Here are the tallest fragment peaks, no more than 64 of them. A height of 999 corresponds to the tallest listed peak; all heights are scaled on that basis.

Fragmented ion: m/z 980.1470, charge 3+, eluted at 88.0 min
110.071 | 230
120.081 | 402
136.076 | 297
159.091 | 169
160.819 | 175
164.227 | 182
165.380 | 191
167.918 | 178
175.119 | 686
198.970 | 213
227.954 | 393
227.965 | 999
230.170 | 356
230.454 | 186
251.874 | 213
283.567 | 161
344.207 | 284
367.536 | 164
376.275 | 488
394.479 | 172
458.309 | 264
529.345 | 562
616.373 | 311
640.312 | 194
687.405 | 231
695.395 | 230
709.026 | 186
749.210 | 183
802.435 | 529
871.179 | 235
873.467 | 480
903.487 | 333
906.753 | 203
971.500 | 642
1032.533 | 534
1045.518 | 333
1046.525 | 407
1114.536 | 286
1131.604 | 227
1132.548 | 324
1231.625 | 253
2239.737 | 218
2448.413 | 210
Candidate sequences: {"[TMT6plex]-LC[Carbamidomethyl]LADAGDSVEDANFVESTADAGILR": "firm"}
PTMs: a TMT 6/10/11-plex tag on the N-terminus and carbamidomethylation on C2
Calculated monoisotopic mass: 2937.4229 Da
Mass error: -1.3 ppm
Explained intensity: 48%
Bonds covered: 13 of 25
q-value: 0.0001
Neutral mass: 2937.419 Da
Peak identities:
175.12 y1
458.31 y4
529.35 y5
903.49 y9
1032.53 y10
1131.60 y11
616.37 b3
687.41 b4
802.44 b5
873.47 b6
1045.52 b8
1132.55 b9
1231.63 b10
1114.54 b9-H2O
120.08 Imm-F
230.17 whole tag
1046.53 b8+i

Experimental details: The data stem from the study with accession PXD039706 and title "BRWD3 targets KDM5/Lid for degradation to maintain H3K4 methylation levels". Taxon: Drosophila melanogaster. Conditions of this sample: material: embryos; time: 18-24 h after egg laying; extract: anti-HA immunoprecipitation; mixed conditions: BRWD3-HA IP and Oregon-R control IP, 3 replicates each. The protein sample was treated with trypsin for digestion. The instrument in this experiment was Orbitrap Fusion; ions were fragmented by HCD.